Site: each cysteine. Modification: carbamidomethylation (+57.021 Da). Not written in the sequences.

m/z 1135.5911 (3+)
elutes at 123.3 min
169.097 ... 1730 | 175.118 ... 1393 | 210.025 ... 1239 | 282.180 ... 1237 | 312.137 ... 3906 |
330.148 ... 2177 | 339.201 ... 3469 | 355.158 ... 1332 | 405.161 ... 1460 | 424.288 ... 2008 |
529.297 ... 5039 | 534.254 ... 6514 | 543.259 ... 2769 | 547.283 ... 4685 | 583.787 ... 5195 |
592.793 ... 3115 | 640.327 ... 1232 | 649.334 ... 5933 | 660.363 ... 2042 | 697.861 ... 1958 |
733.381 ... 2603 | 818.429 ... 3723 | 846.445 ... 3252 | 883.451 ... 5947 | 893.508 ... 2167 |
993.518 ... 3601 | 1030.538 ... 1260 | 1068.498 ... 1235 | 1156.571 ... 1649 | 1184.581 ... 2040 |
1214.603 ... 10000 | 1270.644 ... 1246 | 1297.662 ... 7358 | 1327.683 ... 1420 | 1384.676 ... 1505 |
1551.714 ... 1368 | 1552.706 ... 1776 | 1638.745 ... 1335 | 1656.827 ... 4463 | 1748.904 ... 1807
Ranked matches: unassigned

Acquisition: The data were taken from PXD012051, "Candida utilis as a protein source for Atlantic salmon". Sample species: Salmo salar. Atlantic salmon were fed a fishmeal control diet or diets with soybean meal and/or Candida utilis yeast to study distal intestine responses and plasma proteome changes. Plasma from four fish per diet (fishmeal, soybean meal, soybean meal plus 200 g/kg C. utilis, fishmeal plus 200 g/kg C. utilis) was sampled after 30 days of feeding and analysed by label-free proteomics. Sample conditions: material: blood plasma. Enzyme: trypsin. Instrument used: Q Exactive.